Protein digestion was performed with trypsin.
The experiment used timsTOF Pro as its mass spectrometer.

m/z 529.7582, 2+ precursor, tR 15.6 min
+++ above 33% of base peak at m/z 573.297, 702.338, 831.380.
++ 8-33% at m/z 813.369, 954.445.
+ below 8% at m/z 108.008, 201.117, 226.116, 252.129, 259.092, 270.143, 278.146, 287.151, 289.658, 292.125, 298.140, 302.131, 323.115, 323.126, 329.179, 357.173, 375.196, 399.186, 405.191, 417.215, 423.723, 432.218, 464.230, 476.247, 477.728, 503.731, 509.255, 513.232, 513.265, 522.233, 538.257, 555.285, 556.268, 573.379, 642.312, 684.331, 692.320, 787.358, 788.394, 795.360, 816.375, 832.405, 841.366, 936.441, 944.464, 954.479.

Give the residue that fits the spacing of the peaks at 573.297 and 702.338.
Observed 129.041, residue mass 129.043, matched to glutamate (E).

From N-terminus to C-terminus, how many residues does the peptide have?
Number of residues: 9.

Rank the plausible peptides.
#1 NIEEPTAER (99%)

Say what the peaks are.
259.092 = internal EE, 270.143 = internal PTA, 278.146 = y5-18^2, 287.151 = y5^2, 302.131 = internal TAE, 329.179 = a3, 357.173 = b3, 375.196 = y3, 399.186 = internal EPTA, 476.247 = y4, 555.285 = y5-18, 556.268 = y5-17, 573.297 = y5, 702.338 = y6, 813.369 = y7-18, 831.380 = y7, 944.464 = y8

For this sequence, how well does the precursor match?
The expected m/z is 529.7593, making the error -2.0 ppm.

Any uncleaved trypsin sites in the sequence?
None present.